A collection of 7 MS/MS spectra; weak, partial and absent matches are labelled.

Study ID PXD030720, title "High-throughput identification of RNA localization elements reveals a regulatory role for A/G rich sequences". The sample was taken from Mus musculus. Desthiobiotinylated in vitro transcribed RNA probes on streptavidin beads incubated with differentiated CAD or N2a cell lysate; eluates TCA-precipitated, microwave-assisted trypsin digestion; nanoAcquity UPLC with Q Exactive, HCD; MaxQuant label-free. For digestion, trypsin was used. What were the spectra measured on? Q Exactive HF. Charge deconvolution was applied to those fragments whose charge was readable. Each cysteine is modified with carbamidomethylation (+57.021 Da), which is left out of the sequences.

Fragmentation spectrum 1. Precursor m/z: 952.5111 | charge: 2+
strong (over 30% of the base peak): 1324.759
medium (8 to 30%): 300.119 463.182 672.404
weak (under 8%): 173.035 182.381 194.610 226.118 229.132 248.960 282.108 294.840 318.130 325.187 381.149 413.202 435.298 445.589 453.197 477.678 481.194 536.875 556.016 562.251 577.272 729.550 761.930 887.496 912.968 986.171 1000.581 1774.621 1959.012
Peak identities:
y6 672.404
y8 +SQ 887.496
y9 +L 1000.581
y12 +PNL 1324.759
b3 +DTT 318.130
b4 +Y 481.194
b3-H2O 300.119
b4-H2O 463.182
b5-H2O 562.251
a4 453.197
QP internal 226.118
PNL internal 325.187
Peptide: DTTYVPNLLSQPSSLIR
Posterior probability: 90%
Other possibilities: -
Theoretical neutral mass: 1903.0051 Da; Explained intensity: 83%; Neutral mass: 1903.008 Da; Order taken from the database: D1-T3, P6-L8, S10-Q11, P12-R17

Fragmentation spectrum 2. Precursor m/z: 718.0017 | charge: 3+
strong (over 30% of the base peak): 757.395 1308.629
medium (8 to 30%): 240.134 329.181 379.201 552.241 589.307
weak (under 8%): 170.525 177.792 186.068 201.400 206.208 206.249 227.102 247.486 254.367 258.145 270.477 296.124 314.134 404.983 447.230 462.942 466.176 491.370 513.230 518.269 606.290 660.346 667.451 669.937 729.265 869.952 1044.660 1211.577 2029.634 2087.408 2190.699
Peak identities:
y4 447.230
y5 +A 518.269
y6 +A 589.307
y7 +A 660.346
y8 +P 757.395
y8++ 379.201
y13 1211.577
y13++ 606.290
y14 +P 1308.629
b3 +ASV 258.145
b4 +A 329.181
b3-H2O 240.134
b6-H2O 513.230
PE internal 227.102
PES-H2O internal 296.124
PES internal 314.134
PPGGNE internal 552.241
Peptide: ASVASDPESPPGGNEPAAASGQR
Posterior probability: 90%
Other possibilities: -
Theoretical neutral mass: 2150.9829 Da; Explained intensity: 82%; Neutral mass: 2150.983 Da; Order taken from the database: A1-V3, S5-S9, P11-E15, S20-R23

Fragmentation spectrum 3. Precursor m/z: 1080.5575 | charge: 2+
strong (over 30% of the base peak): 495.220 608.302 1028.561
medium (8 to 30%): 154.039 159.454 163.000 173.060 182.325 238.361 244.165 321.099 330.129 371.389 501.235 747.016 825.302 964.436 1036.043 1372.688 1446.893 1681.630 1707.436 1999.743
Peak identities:
y2 +PK 244.165
y10 1028.561
y13 +SQE 1372.688
b3 +AEE 330.129
y19-H2O++ 1036.043
Peptide: AEEFVVLSQEPSVSETIAPK
Posterior probability: 60%
Other possibilities: -
Neutral mass: 2159.100 Da

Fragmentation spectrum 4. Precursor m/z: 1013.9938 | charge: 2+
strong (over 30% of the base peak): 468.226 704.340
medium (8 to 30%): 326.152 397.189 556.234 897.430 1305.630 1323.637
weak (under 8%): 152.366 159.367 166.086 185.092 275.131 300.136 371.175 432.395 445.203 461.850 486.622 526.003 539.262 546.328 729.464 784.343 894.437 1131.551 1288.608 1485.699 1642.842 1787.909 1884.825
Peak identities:
y12 1323.637
b7 704.340
y12-H2O 1305.630
y14-H2O++ 784.343
Peptide: VASLAM(ox)DSLCRGVFAGNSR
Posterior probability: 60%
Other possibilities: -
Neutral mass: 2025.973 Da

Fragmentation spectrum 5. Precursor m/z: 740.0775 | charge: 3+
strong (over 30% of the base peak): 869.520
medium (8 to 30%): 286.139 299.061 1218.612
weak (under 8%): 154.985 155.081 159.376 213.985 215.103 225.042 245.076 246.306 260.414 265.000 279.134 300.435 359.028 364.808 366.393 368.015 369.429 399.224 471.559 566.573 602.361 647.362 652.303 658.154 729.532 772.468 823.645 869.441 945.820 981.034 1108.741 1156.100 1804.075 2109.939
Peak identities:
y5 602.361
y7 +GL 772.468
y8 +P 869.520
b2 +VD 215.103
b3 +A 286.139
b13-H2O 1218.612
PG internal 155.081
DAVL internal 399.224
Peptide: VDAVLVTHAGADSLPGLNSLLR
Posterior probability: 60%
Other possibilities: -
Neutral mass: 2217.211 Da

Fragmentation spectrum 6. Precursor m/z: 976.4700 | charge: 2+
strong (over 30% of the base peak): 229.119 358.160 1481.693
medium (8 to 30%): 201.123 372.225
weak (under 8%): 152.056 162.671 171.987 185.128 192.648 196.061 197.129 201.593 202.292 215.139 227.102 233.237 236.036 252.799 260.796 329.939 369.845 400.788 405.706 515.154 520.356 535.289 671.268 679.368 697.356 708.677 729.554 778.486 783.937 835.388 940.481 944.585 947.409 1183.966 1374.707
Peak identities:
y3 +PQK 372.225
y4 +Y 535.289
y7 +ELY 940.481
y11 1481.693
b2 +VE 229.119
b3 +E 358.160
a2 201.123
PE internal 227.102
PEEWE internal 671.268
Peptide: VEEIPEEWELYYPQK
Posterior probability: 90%
Other possibilities: -
Theoretical neutral mass: 1950.9251 Da; Explained intensity: 72%; Neutral mass: 1950.925 Da; Order taken from the database: V1-E2, P5-W8, E9-Y11, P13-K15

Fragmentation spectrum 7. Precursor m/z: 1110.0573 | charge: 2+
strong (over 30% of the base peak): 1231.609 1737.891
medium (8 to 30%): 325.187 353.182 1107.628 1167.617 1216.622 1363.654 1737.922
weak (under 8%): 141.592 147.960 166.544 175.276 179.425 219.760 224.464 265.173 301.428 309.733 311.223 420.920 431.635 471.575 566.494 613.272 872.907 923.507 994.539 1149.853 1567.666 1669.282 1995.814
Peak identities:
y8 923.507
y9 +A 994.539
y10 +L 1107.628
y16 1737.891
b4 353.182
a4 325.187
Peptide: (pyro)-QAGIEPGPDTYLALLNAHAER
Posterior probability: 90%
Other possibilities: -
Theoretical neutral mass: 2218.1018 Da; Explained intensity: 44%; Neutral mass: 2218.100 Da; Order taken from the database: Q1-I4, P6-Y11, L14-R21